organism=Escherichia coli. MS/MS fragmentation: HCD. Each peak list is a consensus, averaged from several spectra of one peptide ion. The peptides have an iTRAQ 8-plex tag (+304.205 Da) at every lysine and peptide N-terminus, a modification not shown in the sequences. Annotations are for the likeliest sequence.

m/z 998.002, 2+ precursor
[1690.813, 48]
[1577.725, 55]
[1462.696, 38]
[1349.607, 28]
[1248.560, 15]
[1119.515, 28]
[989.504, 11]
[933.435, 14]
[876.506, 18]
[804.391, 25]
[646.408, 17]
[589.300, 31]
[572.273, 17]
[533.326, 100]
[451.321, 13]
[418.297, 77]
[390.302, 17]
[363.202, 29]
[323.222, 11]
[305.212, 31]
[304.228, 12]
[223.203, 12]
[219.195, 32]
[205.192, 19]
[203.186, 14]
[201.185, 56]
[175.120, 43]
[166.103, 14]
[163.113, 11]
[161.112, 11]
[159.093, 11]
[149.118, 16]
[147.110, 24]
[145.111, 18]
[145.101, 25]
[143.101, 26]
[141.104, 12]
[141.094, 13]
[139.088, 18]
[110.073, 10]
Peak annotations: 175.12 y1 +R | 363.20 y3 +ST | 589.30 y5 +PE | 804.39 y7 +TN | 933.44 y8 +E | 1119.52 y9 +W | 1248.56 y10 +E | 1349.61 y11 +T | 1462.70 y12 +L | 1577.73 y13 +D | 418.30 b1 +I | 533.33 b2 +D | 646.41 b3 +L | 876.51 b5 +TE | 572.27 y5-NH3 | 390.30 a1 | 989.50 prec-NH3++ | 159.09 immonium W | 305.21 intact tag
Ranked matches:
- IDLTEWETNPESTR (confidence 0.99)
Modifications: only the fixed ones | Theoretical neutral mass: 1993.9900 Da | Bond coverage: 10 of 13 | Protein: Nucleoid-associated protein YejK (yejK, P33920) | Position in protein: 152-165